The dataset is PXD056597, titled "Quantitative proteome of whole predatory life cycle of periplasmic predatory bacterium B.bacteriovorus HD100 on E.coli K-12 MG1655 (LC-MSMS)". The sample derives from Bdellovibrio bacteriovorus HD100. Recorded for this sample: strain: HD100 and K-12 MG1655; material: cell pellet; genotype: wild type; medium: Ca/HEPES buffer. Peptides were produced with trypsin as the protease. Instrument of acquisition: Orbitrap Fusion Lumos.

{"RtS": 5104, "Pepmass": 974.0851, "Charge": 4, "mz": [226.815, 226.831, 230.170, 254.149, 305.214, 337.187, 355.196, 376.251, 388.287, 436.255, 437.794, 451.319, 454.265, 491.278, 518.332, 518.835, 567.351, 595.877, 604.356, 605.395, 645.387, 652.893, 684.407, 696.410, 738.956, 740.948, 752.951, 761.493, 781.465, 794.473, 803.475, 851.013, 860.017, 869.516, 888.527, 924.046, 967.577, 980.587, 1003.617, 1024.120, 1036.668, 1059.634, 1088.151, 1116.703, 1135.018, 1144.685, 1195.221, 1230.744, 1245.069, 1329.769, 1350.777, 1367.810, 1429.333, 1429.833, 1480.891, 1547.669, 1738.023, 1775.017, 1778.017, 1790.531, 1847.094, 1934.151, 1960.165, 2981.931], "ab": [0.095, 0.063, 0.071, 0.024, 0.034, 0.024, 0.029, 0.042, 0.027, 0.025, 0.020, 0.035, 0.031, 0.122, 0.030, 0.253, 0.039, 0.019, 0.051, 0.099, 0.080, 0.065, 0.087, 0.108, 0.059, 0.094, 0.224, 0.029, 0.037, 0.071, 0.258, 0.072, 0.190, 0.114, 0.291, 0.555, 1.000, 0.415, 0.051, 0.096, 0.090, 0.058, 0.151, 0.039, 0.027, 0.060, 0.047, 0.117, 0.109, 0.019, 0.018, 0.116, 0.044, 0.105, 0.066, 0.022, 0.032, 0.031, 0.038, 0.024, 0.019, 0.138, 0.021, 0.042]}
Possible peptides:
  (tmtpro)-ADIK(tmtpro)PGNSLTLGAIPVGTVIHNIELRPGK(tmtpro) | 0.99
Modified residues: a TMTpro tag on the N-terminus, a TMTpro tag on K4 and a TMTpro tag on K29; Formula: C157[13C]21H301N41[15N]6O48; Calculated monoisotopic mass: 3892.3084 Da; Error: +0.7 ppm; Backbone bonds with an ion: 23 of 28; Protein: Large ribosomal subunit protein uL2 (rplB, Q6MJ17); Organism: Bdellovibrio bacteriovorus; Observed mass: 3892.311 Da
Assignments: 254.149 [internal PVG], 305.214 [tag ion], 355.196 [internal PVGT], 376.251 [b(1)], 437.794 [y(5) 2+], 451.319 [y(1)], 454.265 [internal PVGTV], 491.278 [b(2)], 518.835 [b(4) 2+], 567.351 [internal PVGTVI], 595.877 [b(6) 2+], 604.356 [b(3)], 605.395 [y(3)], 645.387 [y(15) 3+], 652.893 [b(7) 2+], 684.407 [y(9) 2+], 696.410 [b(8) 2+], 740.948 [y(10) 2+], 752.951 [b(9) 2+], 761.493 [y(4)], 794.473 [b(10)-H2O 2+], 803.475 [b(10) 2+], 851.013 [b(11)-H2O 2+], 860.017 [b(11) 2+], 869.516 [y(13) 2+], 888.527 [b(12) 2+], 924.046 [b(13) 2+], 967.577 [y(15) 2+], 980.587 [b(14) 2+], 1003.617 [y(6)], 1024.120 [y(16) 2+], 1036.668 [b(4)], 1059.634 [y(17) 2+], 1088.151 [y(18) 2+], 1116.703 [y(7)], 1135.018 [y(27) 3+], 1144.685 [y(19) 2+], 1195.221 [y(20) 2+], 1230.744 [y(8)], 1350.777 [y(9)-NH3], 1367.810 [y(9)], 1429.333 [y(25) 2+], 1429.833 [y(25) 2+ M+1], 1480.891 [y(10)], 1738.023 [y(13)], 1847.094 [b(13)], 1934.151 [y(15)], 1960.165 [b(14)]